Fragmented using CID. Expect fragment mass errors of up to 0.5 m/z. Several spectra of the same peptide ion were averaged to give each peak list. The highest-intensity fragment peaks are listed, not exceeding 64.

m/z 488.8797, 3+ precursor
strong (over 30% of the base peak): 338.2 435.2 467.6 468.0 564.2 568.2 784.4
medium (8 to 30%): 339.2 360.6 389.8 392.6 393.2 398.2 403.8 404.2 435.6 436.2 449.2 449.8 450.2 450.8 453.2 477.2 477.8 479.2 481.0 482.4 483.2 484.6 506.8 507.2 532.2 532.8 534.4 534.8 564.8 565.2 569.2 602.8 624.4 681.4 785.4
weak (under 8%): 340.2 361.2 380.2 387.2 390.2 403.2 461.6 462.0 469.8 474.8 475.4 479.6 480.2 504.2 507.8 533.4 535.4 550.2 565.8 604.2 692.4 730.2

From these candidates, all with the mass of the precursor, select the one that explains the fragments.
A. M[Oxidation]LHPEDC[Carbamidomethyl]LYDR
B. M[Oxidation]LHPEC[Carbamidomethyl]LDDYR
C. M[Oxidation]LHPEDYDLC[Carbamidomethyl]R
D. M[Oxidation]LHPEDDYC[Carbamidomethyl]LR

B
Matched ions (b and y): 8 for A, 13 for B, 5 for C and 4 for D.

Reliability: 99%
Fragment annotation: y_2+ 338.2, b_3-H2O+ 380.2, b_6++ 392.6, b_3+ 398.2, y_3-H2O+ 435.2, b_7++ 449.2, y_3+ 453.2, precursor-H2O+++ 483.2, b_8++ 506.8, y_8++ 534.4, y_4-H2O+ 550.2, b_9++ 564.2, y_4+ 568.2, y_4+ 13C 569.2, y_9++ 602.8, y_5+ 681.4, b_6+ 784.4, b_6+ 13C 785.4